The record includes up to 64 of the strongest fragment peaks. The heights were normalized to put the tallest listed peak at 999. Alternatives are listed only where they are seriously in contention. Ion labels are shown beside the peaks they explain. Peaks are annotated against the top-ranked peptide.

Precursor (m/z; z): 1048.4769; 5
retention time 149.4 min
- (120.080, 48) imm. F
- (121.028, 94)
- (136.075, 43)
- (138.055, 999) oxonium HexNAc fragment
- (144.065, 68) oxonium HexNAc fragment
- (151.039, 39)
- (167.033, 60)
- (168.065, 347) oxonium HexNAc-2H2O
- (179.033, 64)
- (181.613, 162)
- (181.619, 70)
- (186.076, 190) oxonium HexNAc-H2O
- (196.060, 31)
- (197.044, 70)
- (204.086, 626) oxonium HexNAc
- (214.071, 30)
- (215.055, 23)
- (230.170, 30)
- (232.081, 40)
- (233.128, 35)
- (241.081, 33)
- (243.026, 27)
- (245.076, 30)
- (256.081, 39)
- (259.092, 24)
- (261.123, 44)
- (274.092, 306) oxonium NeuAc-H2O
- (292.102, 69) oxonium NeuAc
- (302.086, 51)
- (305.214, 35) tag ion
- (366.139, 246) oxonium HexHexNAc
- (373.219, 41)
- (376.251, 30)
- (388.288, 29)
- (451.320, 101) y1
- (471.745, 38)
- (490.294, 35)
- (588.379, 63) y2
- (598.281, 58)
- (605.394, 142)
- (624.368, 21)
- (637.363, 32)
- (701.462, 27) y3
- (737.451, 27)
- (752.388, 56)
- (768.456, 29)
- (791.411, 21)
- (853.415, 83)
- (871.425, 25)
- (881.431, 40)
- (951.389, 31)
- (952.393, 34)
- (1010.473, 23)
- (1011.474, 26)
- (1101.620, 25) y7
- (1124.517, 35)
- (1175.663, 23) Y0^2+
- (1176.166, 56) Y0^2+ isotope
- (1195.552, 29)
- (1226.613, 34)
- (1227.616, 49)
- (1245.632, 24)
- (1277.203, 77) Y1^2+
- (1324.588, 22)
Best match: [TMTpro]-GLGFNLTELAEAEIHK[TMTpro] carrying about 2887 Da of N-glycan of unsettled composition, taking the precursor as the M+1 isotope peak (prob. 0.90)
Precursor neutral mass: 5237.348 Da

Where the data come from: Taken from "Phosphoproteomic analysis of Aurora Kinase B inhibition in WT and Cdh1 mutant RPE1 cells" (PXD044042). Material from Homo sapiens was analysed. Sample details: strain: RPE1; material: cells; tmt mix: wild type and Cdh1 mutant, barasertib and untreated. Protein digestion was performed with trypsin. Note that the data were acquired on Orbitrap Eclipse with HCD fragmentation.